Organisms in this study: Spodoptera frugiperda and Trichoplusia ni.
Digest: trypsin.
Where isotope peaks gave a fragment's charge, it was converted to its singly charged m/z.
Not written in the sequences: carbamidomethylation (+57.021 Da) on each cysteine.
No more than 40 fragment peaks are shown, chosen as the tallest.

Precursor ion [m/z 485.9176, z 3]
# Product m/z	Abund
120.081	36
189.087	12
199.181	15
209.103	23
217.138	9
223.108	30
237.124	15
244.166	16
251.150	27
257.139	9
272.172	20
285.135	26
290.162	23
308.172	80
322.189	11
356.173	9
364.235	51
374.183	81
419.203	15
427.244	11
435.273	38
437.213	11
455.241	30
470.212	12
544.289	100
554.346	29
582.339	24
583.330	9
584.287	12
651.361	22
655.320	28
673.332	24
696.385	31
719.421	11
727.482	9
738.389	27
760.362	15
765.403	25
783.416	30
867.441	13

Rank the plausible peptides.
LLHAFNSEGIHFA (very high)

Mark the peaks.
{"120.081": "F immonium", "199.181": "a2", "209.103": "int. HA", "237.124": "y2", "251.150": "int. LH", "257.139": "int. HF-CO", "285.135": "int. HF", "308.172": "int. GIH", "322.189": "int. LHA", "356.173": "y3-H2O", "364.235": "b3", "374.183": "y3", "435.273": "b4", "437.213": "int. EGIH", "455.241": "int. GIHF", "470.212": "int. HAFN", "544.289": "y5", "554.346": "a5", "582.339": "b5", "655.320": "y6-H2O", "673.332": "y6", "696.385": "b6", "760.362": "y7", "765.403": "b7-H2O", "783.416": "b7"}

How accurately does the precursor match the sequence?
Error +0.2 ppm vs. calculated m/z 485.9175.